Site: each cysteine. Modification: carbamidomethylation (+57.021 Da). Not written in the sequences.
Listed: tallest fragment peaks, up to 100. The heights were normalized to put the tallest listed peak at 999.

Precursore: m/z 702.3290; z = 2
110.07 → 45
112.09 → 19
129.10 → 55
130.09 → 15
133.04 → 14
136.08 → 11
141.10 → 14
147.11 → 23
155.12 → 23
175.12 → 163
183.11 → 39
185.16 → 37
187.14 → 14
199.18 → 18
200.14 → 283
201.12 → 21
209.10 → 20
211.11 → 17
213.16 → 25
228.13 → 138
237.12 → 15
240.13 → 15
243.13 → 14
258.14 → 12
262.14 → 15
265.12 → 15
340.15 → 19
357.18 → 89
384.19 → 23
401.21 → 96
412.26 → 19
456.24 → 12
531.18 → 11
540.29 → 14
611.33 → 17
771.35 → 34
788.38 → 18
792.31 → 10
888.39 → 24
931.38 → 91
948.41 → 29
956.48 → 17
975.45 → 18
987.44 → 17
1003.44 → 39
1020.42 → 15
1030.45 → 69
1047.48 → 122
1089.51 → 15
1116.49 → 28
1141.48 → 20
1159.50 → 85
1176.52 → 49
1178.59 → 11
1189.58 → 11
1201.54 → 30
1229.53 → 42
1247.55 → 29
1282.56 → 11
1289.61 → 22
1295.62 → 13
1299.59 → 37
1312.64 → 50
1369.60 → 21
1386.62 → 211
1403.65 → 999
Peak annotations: 175.12 y1, 401.21 y3, 788.38 y6, 948.41 y7, 1047.48 y8, 1176.52 y9, 1289.61 y10, 228.13 b2, 357.18 b3, 456.24 b4, 1003.44 b8, 1229.53 b10, 384.19 y3-17, 540.29 y4-17, 611.33 y5-17, 771.35 y6-17, 931.38 y7-17, 1030.45 y8-17, 1159.50 y9-17, 211.11 b2-17, 340.15 b3-17, 200.14 a2, 975.45 a8, 1201.54 a10, 1403.65 parent, 243.13 int. IE, 112.09 imm(R-17), 133.04 imm(C(cam))
Peptide call: NIEVCCARPER (99%)
Mods: only the fixed ones
Calculated mass: 1402.6446 Da
Precursor mass error: -0.8 ppm
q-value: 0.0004
Protein: Leukocyte receptor cluster member 8 homolog (LOC118269540, A0A2H1W923)
Protein positions: 170-180
Stretches of unproven order: C6-R8, P9-E10

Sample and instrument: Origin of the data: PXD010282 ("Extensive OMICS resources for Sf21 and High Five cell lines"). Species in the dataset: Spodoptera frugiperda and Trichoplusia ni. Sample conditions: strain: Sf21; material: cells; extract: tryptic peptides, high pH reversed-phase prefractionated; method: MaxQuant Andromeda peak list, HCD FTMS. Proteins were digested with trypsin. Peaks come from MaxQuant's processed lists, in which most multiply charged fragments are given as 1+.